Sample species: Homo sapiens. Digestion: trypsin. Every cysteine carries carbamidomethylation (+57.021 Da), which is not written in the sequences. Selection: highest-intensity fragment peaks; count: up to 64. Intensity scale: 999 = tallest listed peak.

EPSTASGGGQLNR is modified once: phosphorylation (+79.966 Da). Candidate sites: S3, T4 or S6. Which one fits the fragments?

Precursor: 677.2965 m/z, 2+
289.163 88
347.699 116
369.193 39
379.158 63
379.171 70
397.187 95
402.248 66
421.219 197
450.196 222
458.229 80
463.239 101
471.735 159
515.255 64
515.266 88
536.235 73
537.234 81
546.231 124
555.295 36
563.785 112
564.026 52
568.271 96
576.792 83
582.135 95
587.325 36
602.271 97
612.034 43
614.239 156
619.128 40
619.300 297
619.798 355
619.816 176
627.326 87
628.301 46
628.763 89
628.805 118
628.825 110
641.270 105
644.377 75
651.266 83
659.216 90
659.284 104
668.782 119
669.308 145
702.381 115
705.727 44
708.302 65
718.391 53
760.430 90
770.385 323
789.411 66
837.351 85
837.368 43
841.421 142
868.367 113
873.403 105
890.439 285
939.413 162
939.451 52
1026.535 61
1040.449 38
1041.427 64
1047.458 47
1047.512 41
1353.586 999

The modification is placed on S6, which gives EPSTAS(ph)GGGQLNR. The signal assigned to y8 at 868.367 and y9 at 939.413 is compatible with S6 and not with T4. S6 accounts for y8 at 868.367, y9 at 939.413 and y10 at 1040.449, which S3 cannot do.

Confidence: 99%
Ions assigned: 1353.586 precursor, 770.385 y8-H3PO4, 421.219 y9-H3PO4++, 939.413 y9, 471.735 y10-H3PO4++, 841.421 y9-H3PO4, 668.782 precursor-NH3++, 868.367 y8, 563.785 y12-H3PO4++, 289.163 y2, 627.326 y6-NH3, 402.248 y3, 515.255 y11-H3PO4++, 628.301 precursor-H3PO4++, 1040.449 y10, 587.325 y5